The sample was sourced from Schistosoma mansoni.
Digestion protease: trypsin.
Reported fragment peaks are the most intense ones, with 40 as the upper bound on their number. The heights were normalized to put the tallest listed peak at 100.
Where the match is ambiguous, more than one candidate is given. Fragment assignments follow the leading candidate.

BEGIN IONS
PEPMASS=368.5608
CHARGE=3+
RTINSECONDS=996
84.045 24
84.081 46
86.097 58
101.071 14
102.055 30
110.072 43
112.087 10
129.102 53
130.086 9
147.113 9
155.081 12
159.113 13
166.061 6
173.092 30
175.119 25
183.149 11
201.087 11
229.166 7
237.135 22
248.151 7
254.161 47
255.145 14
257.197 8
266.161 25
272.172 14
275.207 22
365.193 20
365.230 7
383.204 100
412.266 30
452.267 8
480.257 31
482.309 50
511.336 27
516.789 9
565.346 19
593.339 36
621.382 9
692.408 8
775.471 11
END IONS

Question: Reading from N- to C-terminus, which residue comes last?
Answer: Lysine, symbol K.

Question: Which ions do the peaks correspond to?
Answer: 147.11: y1; 275.21: y2; 412.27: y3; 511.34: y4; 254.16: b2; 383.20: b3; 480.26: b4; 593.34: b5; 692.41: b6; 129.10: y1-H2O; 130.09: y1-NH3; 257.20: y2-H2O; 237.14: b2-NH3; 365.19: b3-H2O; 565.35: a5; 266.16: int HK; 365.23: int VHK; 84.05: E-H2O immonium; 84.08: K-NH3 immonium; 86.10: L/I immonium; 102.06: E immonium; 110.07: H immonium; 112.09: R-NH3 immonium

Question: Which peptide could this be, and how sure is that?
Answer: {"RPEPIVHKK": "confident, 99%"}

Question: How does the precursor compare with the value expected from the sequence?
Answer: The expected m/z is 368.5610, making the error -0.5 ppm.

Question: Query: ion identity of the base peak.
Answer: The annotation at m/z 383.204 is b3, which stands for the first 3 residues (RPE), charge 1+.

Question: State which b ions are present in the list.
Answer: b2, b3, b4, b5 and b6.